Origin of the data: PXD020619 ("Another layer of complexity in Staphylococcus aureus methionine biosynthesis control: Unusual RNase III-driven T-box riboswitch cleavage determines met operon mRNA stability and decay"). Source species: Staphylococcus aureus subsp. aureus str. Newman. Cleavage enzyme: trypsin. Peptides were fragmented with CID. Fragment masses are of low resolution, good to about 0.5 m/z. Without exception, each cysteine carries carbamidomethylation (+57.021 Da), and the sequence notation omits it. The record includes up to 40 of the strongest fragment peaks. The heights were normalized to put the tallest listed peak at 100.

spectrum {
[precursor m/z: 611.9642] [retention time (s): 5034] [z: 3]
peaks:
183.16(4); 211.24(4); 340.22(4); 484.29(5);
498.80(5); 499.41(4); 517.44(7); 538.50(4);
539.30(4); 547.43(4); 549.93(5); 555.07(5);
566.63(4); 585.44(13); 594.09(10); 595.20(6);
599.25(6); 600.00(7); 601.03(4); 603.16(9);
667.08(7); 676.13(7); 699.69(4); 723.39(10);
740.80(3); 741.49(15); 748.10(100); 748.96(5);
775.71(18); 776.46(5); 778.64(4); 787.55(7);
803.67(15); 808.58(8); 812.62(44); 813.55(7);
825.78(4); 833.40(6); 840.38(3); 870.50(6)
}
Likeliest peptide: IFTNTANAMEGVTDDVK[+8.0142]
Reliability: 0.90
Could also be: nothing close
Modifications: a heavy SILAC label on K17 | Chemical formula: C71[13C]6H124N18[15N]2O29S | Intensity explained: 21% | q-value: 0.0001 | Neutral mass: 1832.871 Da | Order not fixed by the main ion series: I1-F2, T3-A6, N7-A8, G11-V12, D14-K17
Fragment assignments: 484.29 y4; 585.44 y5; 741.49 y7; 870.50 y8; 594.09 y11^2; 787.55 y15^2; 833.40 b8; 547.43 b10^2; 676.13 b13^2; 723.39 y7-H2O